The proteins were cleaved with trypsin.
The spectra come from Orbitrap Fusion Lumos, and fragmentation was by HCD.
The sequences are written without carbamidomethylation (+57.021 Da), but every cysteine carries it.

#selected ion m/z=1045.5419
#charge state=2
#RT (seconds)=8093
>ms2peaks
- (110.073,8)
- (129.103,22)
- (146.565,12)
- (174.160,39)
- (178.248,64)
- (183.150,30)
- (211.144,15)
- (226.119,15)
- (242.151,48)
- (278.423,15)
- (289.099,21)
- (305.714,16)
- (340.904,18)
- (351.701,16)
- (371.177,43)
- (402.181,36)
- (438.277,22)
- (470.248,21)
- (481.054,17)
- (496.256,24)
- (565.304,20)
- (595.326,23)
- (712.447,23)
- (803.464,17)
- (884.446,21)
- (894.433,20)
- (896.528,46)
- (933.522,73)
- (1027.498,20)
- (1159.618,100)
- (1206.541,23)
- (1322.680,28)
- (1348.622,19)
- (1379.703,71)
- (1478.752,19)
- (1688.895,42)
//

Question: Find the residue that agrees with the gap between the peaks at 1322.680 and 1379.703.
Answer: Gap 57.023: glycine (G), residue mass 57.021.

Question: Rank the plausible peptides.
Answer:
* IQCPIVGYPEPQIVWYK (confidence 0.99)

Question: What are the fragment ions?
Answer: y3 (496.256) | y4 (595.326) | y7 (933.522) | y9 (1159.618) | y10 (1322.680) | y11 (1379.703) | y14 (1688.895) | b2 (242.151) | b3 (402.181) | y1-H2O (129.103) | int PI-CO (183.150) | int PI (211.144) | int PQ (226.119) | int QC (289.099) | int CPI (371.177) | int PEPQI (565.304)

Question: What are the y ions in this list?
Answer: y3, y4, y7, y9, y10, y11 and y14.

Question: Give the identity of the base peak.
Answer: The ion y9 accounts for m/z 1159.618: the last 9 residues (PEPQIVWYK), charge 1+.

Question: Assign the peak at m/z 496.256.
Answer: mz=496.256; ion=y3; description=the last 3 residues (WYK), charge 1+